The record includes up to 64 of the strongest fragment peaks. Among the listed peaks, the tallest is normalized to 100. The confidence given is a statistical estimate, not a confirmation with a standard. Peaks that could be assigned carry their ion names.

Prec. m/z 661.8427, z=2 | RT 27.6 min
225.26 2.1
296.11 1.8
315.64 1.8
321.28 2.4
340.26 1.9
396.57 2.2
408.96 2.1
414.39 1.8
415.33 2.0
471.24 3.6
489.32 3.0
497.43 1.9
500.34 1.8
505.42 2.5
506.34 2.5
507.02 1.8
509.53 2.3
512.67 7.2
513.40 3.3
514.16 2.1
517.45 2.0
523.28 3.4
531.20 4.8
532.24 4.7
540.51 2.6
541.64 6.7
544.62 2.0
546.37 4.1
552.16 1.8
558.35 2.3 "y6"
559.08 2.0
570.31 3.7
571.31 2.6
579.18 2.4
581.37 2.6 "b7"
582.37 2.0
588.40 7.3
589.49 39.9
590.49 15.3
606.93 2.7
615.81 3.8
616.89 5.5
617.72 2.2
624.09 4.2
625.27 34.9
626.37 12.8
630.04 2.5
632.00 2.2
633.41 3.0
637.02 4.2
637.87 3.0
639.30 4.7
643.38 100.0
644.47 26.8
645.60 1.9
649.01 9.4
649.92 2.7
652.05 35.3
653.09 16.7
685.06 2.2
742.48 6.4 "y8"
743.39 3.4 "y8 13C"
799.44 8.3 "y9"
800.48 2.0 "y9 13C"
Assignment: GPSGPQGPSGPPGPK(+6)
Estimated probability: 0.98
Mass error: -1.0 ppm
Matched intensity: 5%
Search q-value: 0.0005
Protein: Collagen alpha-1(I) chain (Col1a1, P11087)
Position in protein: 405-419
Measured neutral mass: 1321.671 Da
Residues whose order the peaks leave open: G1-Q6, P8-S9, G10-K15

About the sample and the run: The origin of the sample is Mus musculus. Sample conditions: strain: TtT/GF; material: cultured cells; silac mix: vehicle (light) and TGFβ (heavy); fraction: fraction 23. The proteins were cleaved with trypsin. Mass spectrometer used: LTQ Orbitrap. The fragment scans are low resolution (about ±0.5 m/z).